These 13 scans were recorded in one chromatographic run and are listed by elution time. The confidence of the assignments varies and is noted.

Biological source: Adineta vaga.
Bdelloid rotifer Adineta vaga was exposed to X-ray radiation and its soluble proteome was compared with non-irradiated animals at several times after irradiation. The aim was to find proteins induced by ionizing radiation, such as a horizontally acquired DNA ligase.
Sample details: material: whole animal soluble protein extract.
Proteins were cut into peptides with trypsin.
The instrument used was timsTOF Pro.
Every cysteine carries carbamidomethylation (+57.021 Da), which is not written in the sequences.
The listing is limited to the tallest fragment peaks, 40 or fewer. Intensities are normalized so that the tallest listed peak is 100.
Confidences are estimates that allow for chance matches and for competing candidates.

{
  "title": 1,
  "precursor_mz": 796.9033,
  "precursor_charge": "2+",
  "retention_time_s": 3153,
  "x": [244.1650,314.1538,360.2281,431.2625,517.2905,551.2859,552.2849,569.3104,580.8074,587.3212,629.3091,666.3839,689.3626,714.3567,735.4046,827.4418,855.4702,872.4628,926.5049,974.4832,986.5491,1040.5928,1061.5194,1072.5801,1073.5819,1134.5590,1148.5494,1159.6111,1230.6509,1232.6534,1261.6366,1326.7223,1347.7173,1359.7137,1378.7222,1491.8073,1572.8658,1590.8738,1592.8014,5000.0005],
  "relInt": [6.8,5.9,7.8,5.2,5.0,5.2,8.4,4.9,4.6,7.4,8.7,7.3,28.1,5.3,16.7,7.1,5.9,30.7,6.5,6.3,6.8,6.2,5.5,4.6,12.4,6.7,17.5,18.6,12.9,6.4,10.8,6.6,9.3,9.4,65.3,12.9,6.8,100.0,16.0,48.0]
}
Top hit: MTVLSSCFAQLAHK (prob. 90%)
Modifications: only the fixed ones; Elemental formula: C69H113N19O20S2; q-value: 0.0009; Precursor neutral mass: 1591.792 Da
Fragment annotation: {"1148.5494": "y(10)", "1592.8014": "prec", "1261.6366": "y(11)", "974.4832": "y(8)", "314.1538": "b(3)-H2O", "1061.5194": "y(9)"}

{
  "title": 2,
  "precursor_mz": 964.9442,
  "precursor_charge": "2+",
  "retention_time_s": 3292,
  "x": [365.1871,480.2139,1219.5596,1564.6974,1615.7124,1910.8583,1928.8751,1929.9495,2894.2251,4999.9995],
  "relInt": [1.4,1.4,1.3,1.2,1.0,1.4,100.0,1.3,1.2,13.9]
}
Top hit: LAEQAERYEEMVDSMK (prob. 90%)
Modifications: none; Elemental formula: C80H129N21O30S2; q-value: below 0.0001; Protein: 14-3-3 protein epsilon (BJG266_LOCUS24846, A0A814TZ37); Precursor neutral mass: 1927.874 Da
Fragment annotation: {"1928.8751": "prec", "365.1871": "y(3)", "480.2139": "y(4)", "1219.5596": "b(10)", "1564.6974": "b(13)", "1615.7124": "y(13)"}

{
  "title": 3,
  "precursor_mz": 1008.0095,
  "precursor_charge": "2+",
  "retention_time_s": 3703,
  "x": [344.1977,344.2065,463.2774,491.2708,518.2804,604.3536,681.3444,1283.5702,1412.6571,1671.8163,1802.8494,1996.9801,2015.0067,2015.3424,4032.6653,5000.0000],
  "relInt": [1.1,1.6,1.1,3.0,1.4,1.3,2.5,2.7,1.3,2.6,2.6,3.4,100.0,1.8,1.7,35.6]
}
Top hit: IVMFLKEDQTEYLEEK (prob. 90%)
Modifications: none; Elemental formula: C91H143N19O30S; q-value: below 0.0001; Precursor neutral mass: 2014.004 Da
Fragment annotation: {"2015.0067": "prec", "491.2708": "b(4)", "1283.5702": "y(10)", "1671.8163": "y(13)", "1802.8494": "y(14)", "681.3444": "y(5)", "518.2804": "y(4)", "604.3536": "b(5)", "344.1977": "b(3)", "463.2774": "a(4)"}

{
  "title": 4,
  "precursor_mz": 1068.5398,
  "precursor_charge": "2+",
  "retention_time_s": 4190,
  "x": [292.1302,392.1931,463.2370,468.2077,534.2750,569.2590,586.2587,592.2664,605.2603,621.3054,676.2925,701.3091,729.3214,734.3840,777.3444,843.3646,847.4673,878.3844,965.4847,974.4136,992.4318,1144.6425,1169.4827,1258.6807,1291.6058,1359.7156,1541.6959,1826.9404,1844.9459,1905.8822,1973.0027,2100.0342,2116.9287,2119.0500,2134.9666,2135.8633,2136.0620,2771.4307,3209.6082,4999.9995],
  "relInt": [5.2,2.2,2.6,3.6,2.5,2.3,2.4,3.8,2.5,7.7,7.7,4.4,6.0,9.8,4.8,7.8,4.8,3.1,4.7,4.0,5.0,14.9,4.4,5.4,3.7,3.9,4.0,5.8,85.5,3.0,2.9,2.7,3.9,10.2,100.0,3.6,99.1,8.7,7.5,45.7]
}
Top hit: YQPTDATTNPSLILSAANMK (prob. 99%)
Modifications: none; Elemental formula: C92H150N24O32S; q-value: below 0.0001; Precursor neutral mass: 2135.065 Da
Fragment annotation: {"2136.0620": "prec", "1844.9459": "y(18)", "1144.6425": "y(11)", "734.3840": "y(7)", "676.2925": "b(6)", "621.3054": "y(6)", "1826.9404": "y(18)-H2O", "1258.6807": "y(12)", "292.1302": "b(2)", "992.4318": "b(9)", "777.3444": "b(7)", "847.4673": "y(8)", "974.4136": "b(9)-H2O", "1359.7156": "y(13)", "878.3844": "b(8)", "1973.0027": "y(19)", "463.2370": "y(4)", "605.2603": "b(5)", "534.2750": "y(5)", "392.1931": "y(3)"}

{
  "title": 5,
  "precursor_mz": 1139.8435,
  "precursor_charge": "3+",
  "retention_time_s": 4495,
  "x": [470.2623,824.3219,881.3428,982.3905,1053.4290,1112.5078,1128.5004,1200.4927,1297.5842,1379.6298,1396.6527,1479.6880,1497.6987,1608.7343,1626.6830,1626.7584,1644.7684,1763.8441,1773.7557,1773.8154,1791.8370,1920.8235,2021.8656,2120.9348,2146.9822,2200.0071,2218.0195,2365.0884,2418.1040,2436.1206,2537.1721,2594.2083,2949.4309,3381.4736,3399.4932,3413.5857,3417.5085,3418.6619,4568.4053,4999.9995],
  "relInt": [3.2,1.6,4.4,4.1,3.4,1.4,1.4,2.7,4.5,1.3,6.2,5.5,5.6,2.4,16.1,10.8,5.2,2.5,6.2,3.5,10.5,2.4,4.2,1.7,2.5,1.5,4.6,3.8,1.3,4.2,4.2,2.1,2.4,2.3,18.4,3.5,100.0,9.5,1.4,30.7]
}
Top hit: QTFPGHESDINAVTFFPNGSAFATGSDDATCR (prob. 90%)
Modifications: only the fixed ones; Elemental formula: C147H213N41O52S; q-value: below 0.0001; Precursor neutral mass: 3416.509 Da
Fragment annotation: {"3417.5085": "prec", "1626.6830": "y(16)", "1626.7584": "b(15)-H2O", "1791.8370": "b(16)", "1396.6527": "b(13)", "1773.7557": "y(17)", "1497.6987": "b(14)", "1479.6880": "b(14)-H2O", "1644.7684": "b(15)", "2218.0195": "b(21)", "1297.5842": "b(12)", "881.3428": "y(8)", "2021.8656": "y(19)", "2537.1721": "b(24)", "2436.1206": "b(23)", "982.3905": "y(9)", "2365.0884": "b(22)", "1773.8154": "b(16)-H2O", "1053.4290": "y(10)", "1200.4927": "y(11)", "2146.9822": "b(20)", "1763.8441": "a(16)", "1920.8235": "y(18)", "2594.2083": "b(25)", "2120.9348": "y(20)", "824.3219": "y(7)", "2200.0071": "b(21)-H2O", "1112.5078": "b(10)", "1379.6298": "b(13)-NH3", "2418.1040": "b(23)-H2O"}

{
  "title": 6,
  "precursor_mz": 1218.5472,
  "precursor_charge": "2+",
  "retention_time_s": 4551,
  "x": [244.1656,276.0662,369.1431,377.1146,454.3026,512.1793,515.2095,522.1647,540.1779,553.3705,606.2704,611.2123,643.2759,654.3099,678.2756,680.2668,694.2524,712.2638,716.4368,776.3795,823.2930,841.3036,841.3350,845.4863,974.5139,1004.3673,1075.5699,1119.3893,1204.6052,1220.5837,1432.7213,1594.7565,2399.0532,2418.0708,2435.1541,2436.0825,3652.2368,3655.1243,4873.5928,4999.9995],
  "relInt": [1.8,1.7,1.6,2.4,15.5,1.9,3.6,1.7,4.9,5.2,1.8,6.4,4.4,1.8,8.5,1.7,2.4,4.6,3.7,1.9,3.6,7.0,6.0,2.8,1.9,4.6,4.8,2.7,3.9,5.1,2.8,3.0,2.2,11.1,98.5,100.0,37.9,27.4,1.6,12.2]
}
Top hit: CDTYATEYDLETEEYVPLPK (prob. 99%)
Modifications: only the fixed ones; Elemental formula: C108H158N22O40S; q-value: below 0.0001; Precursor neutral mass: 2435.080 Da
Fragment annotation: {"2436.0825": "prec", "454.3026": "y(4)", "841.3036": "b(7)", "611.2123": "b(5)", "553.3705": "y(5)", "540.1779": "b(4)", "1075.5699": "y(9)", "712.2638": "b(6)", "1004.3673": "b(8)", "1204.6052": "y(10)", "716.4368": "y(6)", "823.2930": "b(7)-H2O", "845.4863": "y(7)", "1432.7213": "y(12)", "1119.3893": "b(9)", "377.1146": "b(3)", "694.2524": "b(6)-H2O", "512.1793": "a(4)", "974.5139": "y(8)", "244.1656": "y(2)", "276.0662": "b(2)", "522.1647": "b(4)-H2O"}

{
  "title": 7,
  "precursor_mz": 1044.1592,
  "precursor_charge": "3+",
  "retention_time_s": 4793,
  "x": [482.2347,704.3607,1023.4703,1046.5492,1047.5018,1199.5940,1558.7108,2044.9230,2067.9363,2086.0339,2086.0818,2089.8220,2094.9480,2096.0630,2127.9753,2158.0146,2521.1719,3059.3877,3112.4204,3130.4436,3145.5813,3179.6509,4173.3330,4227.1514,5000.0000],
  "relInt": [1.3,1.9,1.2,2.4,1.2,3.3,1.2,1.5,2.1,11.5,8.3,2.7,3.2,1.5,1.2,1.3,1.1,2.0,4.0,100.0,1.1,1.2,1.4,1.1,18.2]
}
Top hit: APGQQQSFELLDDEMELGMGIHGESGVQK (prob. 90%)
Modifications: none; Elemental formula: C132H208N36O48S2; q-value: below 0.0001; Protein: Triokinase/FMN cyclase (XAT740_LOCUS17694, A0A814N8F0); Precursor neutral mass: 3129.456 Da
Fragment annotation: {"3130.4436": "prec", "1199.5940": "b(11)", "3059.3877": "y(28)", "704.3607": "y(7)", "2044.9230": "y(19)", "2158.0146": "y(20)", "482.2347": "b(5)", "1558.7108": "b(14)", "2521.1719": "y(23)"}

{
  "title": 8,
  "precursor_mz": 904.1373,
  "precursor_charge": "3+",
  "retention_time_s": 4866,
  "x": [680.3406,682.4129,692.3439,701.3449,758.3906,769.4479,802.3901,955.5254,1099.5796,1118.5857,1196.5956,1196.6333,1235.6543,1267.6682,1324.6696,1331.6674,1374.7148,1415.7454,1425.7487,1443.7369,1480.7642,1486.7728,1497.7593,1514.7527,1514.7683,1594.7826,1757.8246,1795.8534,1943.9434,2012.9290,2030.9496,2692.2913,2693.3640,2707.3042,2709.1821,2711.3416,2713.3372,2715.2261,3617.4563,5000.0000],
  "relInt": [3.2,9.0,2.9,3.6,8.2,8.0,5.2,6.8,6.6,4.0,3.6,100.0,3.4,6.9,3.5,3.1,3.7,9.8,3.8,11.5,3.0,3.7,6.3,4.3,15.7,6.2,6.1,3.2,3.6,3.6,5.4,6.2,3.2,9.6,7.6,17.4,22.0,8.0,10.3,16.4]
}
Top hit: VNELSGIKESDTGLAPPALWDLAADK (prob. 60%) / another sequence or form (prob. 40%)
Precursor neutral mass: 2709.390 Da
Fragment annotation: {"1196.6333": "y(11)", "1514.7683": "b(15)", "1443.7369": "b(14)", "1415.7454": "a(14)", "1267.6682": "y(12)", "1099.5796": "y(10)", "1486.7728": "a(15)", "680.3406": "int(PPALWD)"}

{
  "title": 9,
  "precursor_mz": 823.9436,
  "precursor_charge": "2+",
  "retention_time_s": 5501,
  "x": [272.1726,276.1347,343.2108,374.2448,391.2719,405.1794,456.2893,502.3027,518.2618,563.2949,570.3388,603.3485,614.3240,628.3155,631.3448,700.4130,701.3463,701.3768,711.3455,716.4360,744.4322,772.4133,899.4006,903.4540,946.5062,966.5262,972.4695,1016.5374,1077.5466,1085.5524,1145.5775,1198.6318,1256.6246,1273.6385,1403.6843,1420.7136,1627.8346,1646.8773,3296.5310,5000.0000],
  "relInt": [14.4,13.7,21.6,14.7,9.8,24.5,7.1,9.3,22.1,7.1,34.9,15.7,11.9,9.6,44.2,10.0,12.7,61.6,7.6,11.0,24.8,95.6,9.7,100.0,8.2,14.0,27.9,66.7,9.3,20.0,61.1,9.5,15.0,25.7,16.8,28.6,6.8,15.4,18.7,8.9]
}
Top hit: LLFQELMAMNIAPR (prob. 99%)
Modifications: none; Elemental formula: C74H123N19O19S2; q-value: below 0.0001; Precursor neutral mass: 1645.873 Da
Fragment annotation: {"903.4540": "y(8)", "772.4133": "y(7)", "1016.5374": "y(9)", "701.3768": "y(6)", "1145.5775": "y(10)", "631.3448": "b(5)", "570.3388": "y(5)", "1420.7136": "y(12)", "1273.6385": "y(11)", "744.4322": "b(6)", "405.1794": "int(FQE)", "518.2618": "int(LFQE)", "343.2108": "y(3)", "1403.6843": "y(12)-NH3", "603.3485": "a(5)", "1646.8773": "prec", "374.2448": "b(3)", "272.1726": "y(2)", "276.1347": "int(FQ)", "614.3240": "b(5)-NH3", "716.4360": "a(6)", "628.3155": "y(11)-H2O(2+)", "1077.5466": "b(9)", "502.3027": "b(4)", "946.5062": "b(8)", "456.2893": "y(4)"}

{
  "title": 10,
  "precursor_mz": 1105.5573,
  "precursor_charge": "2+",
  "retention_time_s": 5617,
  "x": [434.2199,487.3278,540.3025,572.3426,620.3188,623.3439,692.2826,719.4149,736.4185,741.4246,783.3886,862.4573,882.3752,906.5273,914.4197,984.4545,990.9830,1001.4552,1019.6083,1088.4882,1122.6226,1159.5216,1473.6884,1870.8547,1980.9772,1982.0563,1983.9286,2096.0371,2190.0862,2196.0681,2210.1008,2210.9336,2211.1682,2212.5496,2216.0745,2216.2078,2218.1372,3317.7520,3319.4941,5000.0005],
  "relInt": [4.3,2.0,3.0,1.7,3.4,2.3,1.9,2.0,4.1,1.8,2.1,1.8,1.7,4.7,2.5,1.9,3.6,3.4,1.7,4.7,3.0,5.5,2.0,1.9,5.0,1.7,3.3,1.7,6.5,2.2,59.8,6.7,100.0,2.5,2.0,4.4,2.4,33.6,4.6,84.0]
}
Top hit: ILLFSYGSGLASSMYSVVCR (prob. 90%)
Modifications: only the fixed ones; Elemental formula: C99H156N24O29S2; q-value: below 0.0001; Precursor neutral mass: 2209.100 Da
Fragment annotation: {"2210.1008": "prec", "1159.5216": "y(10)", "1088.4882": "y(9)", "434.2199": "y(3)", "620.3188": "y(5)", "1001.4552": "y(8)", "1983.9286": "y(18)", "1122.6226": "b(11)", "914.4197": "y(7)", "783.3886": "y(6)", "719.4149": "b(6)-H2O", "487.3278": "b(4)", "1473.6884": "y(14)", "1870.8547": "y(17)"}

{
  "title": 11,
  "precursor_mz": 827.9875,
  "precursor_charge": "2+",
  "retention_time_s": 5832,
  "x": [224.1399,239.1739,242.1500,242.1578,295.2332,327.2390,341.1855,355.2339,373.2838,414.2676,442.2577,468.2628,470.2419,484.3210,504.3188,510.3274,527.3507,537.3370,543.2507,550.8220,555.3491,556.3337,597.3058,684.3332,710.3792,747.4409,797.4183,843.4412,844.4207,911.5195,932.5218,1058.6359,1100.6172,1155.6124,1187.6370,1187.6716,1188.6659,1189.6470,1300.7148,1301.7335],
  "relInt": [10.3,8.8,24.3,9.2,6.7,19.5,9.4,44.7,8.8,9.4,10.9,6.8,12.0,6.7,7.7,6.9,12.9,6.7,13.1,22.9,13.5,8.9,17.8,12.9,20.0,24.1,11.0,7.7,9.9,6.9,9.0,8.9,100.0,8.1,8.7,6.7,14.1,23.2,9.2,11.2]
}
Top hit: GALILSPAWIEIMIK (prob. 90%)
Modifications: none; Elemental formula: C79H131N17O19S; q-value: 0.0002; Precursor neutral mass: 1653.960 Da
Fragment annotation: {"1100.6172": "y(9)", "355.2339": "b(4)", "242.1500": "b(3)", "550.8220": "y(9)(2+)", "327.2390": "a(4)", "597.3058": "int(PAWIE)", "555.3491": "b(6)", "527.3507": "a(6)", "224.1399": "b(3)-H2O", "1300.7148": "y(11)", "932.5218": "y(7)", "1187.6370": "y(10)", "504.3188": "y(4)", "468.2628": "int(PAWI)", "537.3370": "b(6)-H2O"}

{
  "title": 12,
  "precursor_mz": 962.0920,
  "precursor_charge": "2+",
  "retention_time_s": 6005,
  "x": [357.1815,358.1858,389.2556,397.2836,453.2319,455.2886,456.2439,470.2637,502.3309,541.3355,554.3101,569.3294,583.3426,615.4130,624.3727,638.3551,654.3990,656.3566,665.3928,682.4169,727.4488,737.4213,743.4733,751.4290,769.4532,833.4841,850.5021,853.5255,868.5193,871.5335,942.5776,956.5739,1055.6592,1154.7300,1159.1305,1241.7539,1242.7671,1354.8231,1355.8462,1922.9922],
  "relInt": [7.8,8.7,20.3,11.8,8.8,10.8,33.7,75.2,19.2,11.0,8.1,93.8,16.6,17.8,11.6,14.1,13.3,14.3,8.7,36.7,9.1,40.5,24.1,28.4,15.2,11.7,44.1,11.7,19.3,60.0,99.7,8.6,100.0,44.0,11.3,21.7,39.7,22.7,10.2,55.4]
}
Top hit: INIEVLSVIAQQLITIR (prob. 99%)
Modifications: none; Elemental formula: C87H155N23O25; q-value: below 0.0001; Precursor neutral mass: 1922.169 Da
Fragment annotation: {"1055.6592": "y(9)", "942.5776": "y(8)", "569.3294": "b(5)", "470.2637": "b(4)", "871.5335": "y(7)", "850.5021": "b(8)-H2O", "1154.7300": "y(10)", "682.4169": "b(6)", "456.2439": "int(NIEV)", "751.4290": "b(7)-H2O", "743.4733": "y(6)", "1354.8231": "y(12)", "1241.7539": "y(11)", "389.2556": "y(3)", "868.5193": "b(8)", "502.3309": "y(4)", "615.4130": "y(5)", "769.4532": "b(7)", "853.5255": "y(7)-H2O", "541.3355": "a(5)", "455.2886": "int(IEVL)", "727.4488": "y(13)(2+)", "453.2319": "b(4)-NH3", "665.3928": "b(6)-NH3"}

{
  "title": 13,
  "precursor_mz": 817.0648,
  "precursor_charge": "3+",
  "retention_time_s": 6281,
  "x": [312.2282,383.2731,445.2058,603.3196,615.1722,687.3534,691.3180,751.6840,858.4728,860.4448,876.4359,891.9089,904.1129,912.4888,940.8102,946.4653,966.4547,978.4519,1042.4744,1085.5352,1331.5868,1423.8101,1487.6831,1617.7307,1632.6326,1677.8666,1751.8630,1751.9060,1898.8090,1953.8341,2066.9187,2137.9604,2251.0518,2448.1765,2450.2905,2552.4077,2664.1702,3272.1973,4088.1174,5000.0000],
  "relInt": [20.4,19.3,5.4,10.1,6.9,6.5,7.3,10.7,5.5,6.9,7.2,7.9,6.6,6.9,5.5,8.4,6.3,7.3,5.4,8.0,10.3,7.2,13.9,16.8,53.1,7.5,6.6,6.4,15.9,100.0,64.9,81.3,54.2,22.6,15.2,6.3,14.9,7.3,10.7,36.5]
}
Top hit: VVLALGDYMGVSCHACIGGTNVR (prob. 90%)
Modifications: only the fixed ones; Elemental formula: C103H169N31O32S3; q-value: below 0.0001; Precursor neutral mass: 2448.173 Da
Fragment annotation: {"1953.8341": "y(18)", "2137.9604": "y(20)", "2066.9187": "y(19)", "2251.0518": "y(21)", "312.2282": "b(3)", "1487.6831": "y(14)", "1331.5868": "y(12)", "603.3196": "y(6)", "876.4359": "y(8)"}